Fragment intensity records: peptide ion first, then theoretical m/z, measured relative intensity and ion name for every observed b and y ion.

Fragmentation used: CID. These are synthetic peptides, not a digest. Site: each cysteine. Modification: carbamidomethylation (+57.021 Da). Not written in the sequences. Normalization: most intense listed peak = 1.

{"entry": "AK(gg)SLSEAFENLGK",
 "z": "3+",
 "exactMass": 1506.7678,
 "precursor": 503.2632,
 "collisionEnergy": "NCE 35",
 "peakList": {"948.4785": [0.02, "b8+"], "907.4520": [0.01, "y8+"], "801.4101": [0.39, "b7+"], "778.4094": [0.22, "y7+"], "730.3730": [0.45, "b6+"], "707.3723": [1.00, "y6+"], "681.3384": [0.08, "b12++"], "652.8277": [0.36, "b11++"], "601.3304": [0.15, "b5+"], "597.8037": [0.10, "y11++"], "596.2856": [0.07, "b10++"], "560.3038": [0.88, "y5+"], "554.2877": [0.02, "y10++"], "539.2642": [0.19, "b9++"], "514.2984": [0.08, "b4+"], "497.7456": [0.03, "y9++"], "474.7429": [0.37, "b8++"], "454.2296": [0.09, "y8++"], "431.2613": [0.28, "y4+"], "401.2143": [0.67, "b3+"], "389.7083": [0.59, "y7++"], "365.6901": [0.17, "b6++"], "354.1898": [0.55, "y6++"], "317.2183": [0.05, "y3+"], "314.1823": [0.07, "b2+"], "301.1689": [0.02, "b5++"], "280.6556": [0.03, "y5++"], "257.6528": [0.01, "b4++"], "204.1343": [0.12, "y2+"], "201.1108": [0.05, "b3++"]}}

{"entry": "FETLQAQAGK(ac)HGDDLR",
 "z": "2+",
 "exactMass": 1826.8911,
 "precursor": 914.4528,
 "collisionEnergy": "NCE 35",
 "peakList": {"1653.7867": [0.11, "b15+"], "1540.7026": [1.00, "b14+"], "1450.7397": [0.01, "y13+"], "1425.6757": [0.23, "b13+"], "1337.6556": [0.23, "y12+"], "1310.6488": [0.06, "b12+"], "1253.6273": [0.40, "b11+"], "1209.5970": [0.62, "y11+"], "1138.5599": [0.39, "y10+"], "1116.5684": [0.12, "b10+"], "1010.5014": [0.73, "y9+"], "946.4629": [0.01, "b9+"], "939.4643": [0.70, "y8+"], "889.4414": [0.08, "b8+"], "882.4428": [0.40, "y7+"], "840.9186": [0.01, "y15++"], "827.3970": [0.08, "b15++"], "818.4043": [0.10, "b7+"], "776.3973": [0.46, "y14++"], "770.8550": [0.01, "b14++"], "725.8735": [0.17, "y13++"], "713.3415": [0.10, "b13++"], "712.3373": [0.67, "y6+"], "690.3457": [0.09, "b6+"], "669.3315": [0.08, "y12++"], "655.8280": [0.01, "b12++"], "627.3173": [0.04, "b11++"], "619.3086": [0.04, "b5+"], "605.3022": [0.03, "y11++"], "575.2784": [0.34, "y5+"], "558.7878": [0.03, "b10++"], "518.2569": [0.03, "y4+"], "491.2500": [0.04, "b4+"], "403.2299": [0.16, "y3+"], "378.1660": [0.07, "b3+"], "288.2030": [0.50, "y2+"], "277.1183": [0.03, "b2+"]}}

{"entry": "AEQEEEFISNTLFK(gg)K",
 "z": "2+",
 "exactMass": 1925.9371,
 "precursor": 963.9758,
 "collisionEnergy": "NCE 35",
 "peakList": {"1780.8389": [0.09, "b14+"], "1598.8060": [0.05, "y12+"], "1538.7009": [0.05, "b13+"], "1469.7634": [0.13, "y11+"], "1391.6326": [0.04, "b12+"], "1340.7208": [0.22, "y10+"], "1278.5485": [0.06, "b11+"], "1211.6783": [0.46, "y9+"], "1177.5007": [0.04, "b10+"], "1064.6099": [0.52, "y8+"], "1063.4579": [0.10, "b9+"], "976.4258": [0.14, "b8+"], "951.5258": [1.00, "y7+"], "928.4573": [0.05, "y14++"], "890.9230": [0.05, "b14++"], "864.4938": [0.57, "y6+"], "863.3417": [0.34, "b7+"], "799.9067": [0.07, "y12++"], "750.4509": [0.17, "y5+"], "735.3854": [0.04, "y11++"], "716.2733": [0.17, "b6+"], "670.8641": [0.02, "y10++"], "649.4032": [0.17, "y4+"], "606.3428": [0.02, "y9++"], "587.2308": [0.07, "b5+"], "536.3191": [0.30, "y3+"], "476.2665": [0.01, "y7++"], "458.1881": [0.05, "b4+"], "389.2507": [0.19, "y2+"], "329.1456": [0.04, "b3+"]}}

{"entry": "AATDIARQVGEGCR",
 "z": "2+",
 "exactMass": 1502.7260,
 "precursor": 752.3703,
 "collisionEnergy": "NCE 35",
 "peakList": {"1329.6216": [0.04, "b13+"], "1169.5909": [0.03, "b12+"], "1112.5695": [0.28, "b11+"], "983.5269": [0.05, "b10+"], "926.5054": [0.13, "b9+"], "827.4370": [0.04, "b8+"], "805.3621": [0.12, "y7+"], "716.8517": [0.03, "y13++"], "699.3784": [0.09, "b7+"], "681.3331": [0.03, "y12++"], "677.3035": [0.10, "y6+"], "630.8093": [0.05, "y11++"], "578.2351": [0.18, "y5+"], "573.2958": [1.00, "y10++"], "543.2773": [0.04, "b6+"], "521.2137": [0.02, "y4+"], "516.7538": [0.02, "y9++"], "481.2353": [0.01, "y8++"], "472.2402": [0.03, "b5+"], "392.1711": [0.21, "y3+"], "359.1561": [0.03, "b4+"]}}

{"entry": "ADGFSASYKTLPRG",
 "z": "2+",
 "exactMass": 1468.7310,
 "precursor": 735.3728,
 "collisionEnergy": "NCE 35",
 "peakList": {"1141.5524": [0.08, "b11+"], "1079.5844": [0.17, "y10+"], "1028.4684": [0.06, "b10+"], "992.5524": [0.14, "y9+"], "927.4207": [0.02, "b9+"], "921.5153": [0.31, "y8+"], "834.4832": [0.16, "y7+"], "799.3257": [0.02, "b8+"], "699.8542": [0.09, "y13++"], "697.8568": [0.08, "b13++"], "671.4199": [0.20, "y6+"], "642.3408": [1.00, "y12++"], "636.2624": [0.04, "b7+"], "613.8300": [0.05, "y11++"], "549.2303": [0.02, "b6+"], "543.3250": [0.28, "y5+"], "540.2958": [0.10, "y10++"], "496.7798": [0.04, "y9++"], "461.2613": [0.01, "y8++"], "442.2773": [0.13, "y4+"], "329.1932": [0.11, "y3+"], "244.0928": [0.02, "b3+"]}}

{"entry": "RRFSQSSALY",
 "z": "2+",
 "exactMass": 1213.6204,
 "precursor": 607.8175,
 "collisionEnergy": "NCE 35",
 "peakList": {"1058.5265": [0.04, "y9+"], "1033.5537": [0.06, "b9+"], "920.4697": [0.06, "b8+"], "902.4254": [0.04, "y8+"], "755.3570": [0.04, "y7+"], "675.3685": [0.02, "b5+"], "668.3250": [0.01, "y6+"], "547.3099": [0.02, "b4+"], "540.2664": [0.01, "y5+"], "529.7669": [0.06, "y9++"], "517.2805": [1.00, "b9++"], "460.2779": [0.40, "b3+"], "453.2344": [0.07, "y4+"], "425.2199": [0.26, "b7++"], "381.7039": [0.06, "b6++"], "366.2024": [0.02, "y3+"], "338.1879": [0.11, "b5++"], "313.2095": [0.06, "b2+"], "295.1652": [0.10, "y2+"], "182.0812": [0.06, "y1+"]}}

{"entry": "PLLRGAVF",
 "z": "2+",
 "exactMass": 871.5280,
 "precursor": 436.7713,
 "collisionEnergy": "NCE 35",
 "peakList": {"775.4825": [0.07, "y7+"], "707.4563": [1.00, "b7+"], "662.3984": [0.43, "y6+"], "608.3879": [0.24, "b6+"], "549.3143": [0.08, "y5+"], "537.3508": [0.02, "b5+"], "480.3293": [0.04, "b4+"], "393.2133": [0.08, "y4+"], "388.2449": [0.03, "y7++"], "354.2318": [0.93, "b7++"], "331.7029": [0.02, "y6++"], "324.2282": [0.04, "b3+"], "304.6976": [0.22, "b6++"], "275.1608": [0.02, "y5++"], "269.1790": [0.01, "b5++"], "265.1547": [0.10, "y2+"], "240.6683": [0.03, "b4++"], "211.1441": [0.15, "b2+"], "166.0863": [0.58, "y1+"]}}